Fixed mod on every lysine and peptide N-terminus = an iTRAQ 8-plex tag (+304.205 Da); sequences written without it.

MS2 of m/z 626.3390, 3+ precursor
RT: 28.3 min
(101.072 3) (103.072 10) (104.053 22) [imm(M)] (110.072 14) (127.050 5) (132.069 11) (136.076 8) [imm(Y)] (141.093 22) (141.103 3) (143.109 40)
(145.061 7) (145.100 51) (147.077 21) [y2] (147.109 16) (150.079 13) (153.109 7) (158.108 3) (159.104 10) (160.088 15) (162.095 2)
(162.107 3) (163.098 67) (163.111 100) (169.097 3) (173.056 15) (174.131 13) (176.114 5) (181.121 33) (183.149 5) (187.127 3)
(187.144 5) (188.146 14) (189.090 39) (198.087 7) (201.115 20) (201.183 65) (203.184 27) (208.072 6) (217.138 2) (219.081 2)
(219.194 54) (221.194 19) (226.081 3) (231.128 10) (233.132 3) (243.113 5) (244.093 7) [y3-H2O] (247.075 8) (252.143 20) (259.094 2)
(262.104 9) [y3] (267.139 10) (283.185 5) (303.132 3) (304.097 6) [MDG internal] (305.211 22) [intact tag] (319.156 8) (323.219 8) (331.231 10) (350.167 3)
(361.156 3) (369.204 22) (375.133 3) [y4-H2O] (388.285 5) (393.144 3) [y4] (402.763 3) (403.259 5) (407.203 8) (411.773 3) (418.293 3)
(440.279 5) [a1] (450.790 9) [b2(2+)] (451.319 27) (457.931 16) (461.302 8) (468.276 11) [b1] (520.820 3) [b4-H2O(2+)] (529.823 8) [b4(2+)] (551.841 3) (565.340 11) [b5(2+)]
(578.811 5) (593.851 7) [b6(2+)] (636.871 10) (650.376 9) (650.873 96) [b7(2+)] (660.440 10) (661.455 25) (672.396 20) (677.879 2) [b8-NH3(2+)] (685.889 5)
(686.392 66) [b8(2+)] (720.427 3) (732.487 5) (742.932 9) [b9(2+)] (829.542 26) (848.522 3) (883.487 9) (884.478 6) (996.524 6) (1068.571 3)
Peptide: YKGTAGNALMDGA (confidence 99%)
Molecular formula: C67[13C]14H133N21[15N]2O25S | Theoretical neutral mass: 1875.9974 Da | Precursor error: -1.2 ppm | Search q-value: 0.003 | Neutral mass: 1875.995 Da | Residues the ladder does not order: G3-T4, G12-A13

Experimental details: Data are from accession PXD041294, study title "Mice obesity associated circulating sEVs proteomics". The study asks how obesity changes the protein cargo of circulating small extracellular vesicles (sEVs) and how this affects breast cancer. Plasma sEVs from C57BL/6 mice fed a high fat diet or a matched control diet (4 female and 4 male each) were profiled by iTRAQ 8-plex quantitative proteomics, with all groups pooled into one labelled mixture. Conditions of this sample: organism: Mus musculus; strain: C57BL/6; material: circulating small extracellular vesicles from blood; extract: ultracentrifugation-purified small extracellular vesicles, tryptic peptides; diet: control diet and high fat diet samples mixed (iTRAQ). Protein cleavage by trypsin. Instrument of acquisition: Q Exactive.